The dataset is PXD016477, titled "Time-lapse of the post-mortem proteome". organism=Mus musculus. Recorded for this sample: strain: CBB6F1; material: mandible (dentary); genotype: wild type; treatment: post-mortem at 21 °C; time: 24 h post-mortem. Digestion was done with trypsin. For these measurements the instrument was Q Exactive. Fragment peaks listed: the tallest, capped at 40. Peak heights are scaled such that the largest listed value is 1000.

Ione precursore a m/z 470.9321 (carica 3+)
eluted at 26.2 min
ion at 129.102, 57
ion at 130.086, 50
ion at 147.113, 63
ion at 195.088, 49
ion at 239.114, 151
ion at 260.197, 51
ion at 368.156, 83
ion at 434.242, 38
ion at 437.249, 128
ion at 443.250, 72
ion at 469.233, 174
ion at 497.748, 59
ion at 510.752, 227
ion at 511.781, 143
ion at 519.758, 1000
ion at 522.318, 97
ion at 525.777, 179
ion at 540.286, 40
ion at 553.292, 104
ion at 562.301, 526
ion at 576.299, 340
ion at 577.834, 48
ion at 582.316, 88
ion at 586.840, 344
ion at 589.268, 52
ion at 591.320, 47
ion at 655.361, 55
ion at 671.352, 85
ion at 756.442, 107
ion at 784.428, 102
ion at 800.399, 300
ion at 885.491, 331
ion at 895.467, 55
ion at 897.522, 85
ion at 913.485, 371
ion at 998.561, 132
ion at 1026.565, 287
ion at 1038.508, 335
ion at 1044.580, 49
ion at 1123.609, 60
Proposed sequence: THEKGRQSNILK (confidence 99%)
Modified residues: none | Matched intensity: 47% | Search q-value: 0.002 | Source protein: Coagulation factor X (F10, O88947) | Taxon: Mus musculus | Residues the ladder does not order: K4-N9
Peaks accounted for:
- 519.758: b9(2+)
- 586.840: y10(2+)
- 576.299: b10(2+)
- 1038.508: b9
- 510.752: b9-18(2+)
- 239.114: b2
- 437.249: y11(3+)
- 522.318: y9(2+)
- 897.522: y8-18
- 368.156: b3
- 147.113: y1
- 129.102: y1-18
- 260.197: y2
- 130.086: y1-17
- 577.834: y10-18(2+)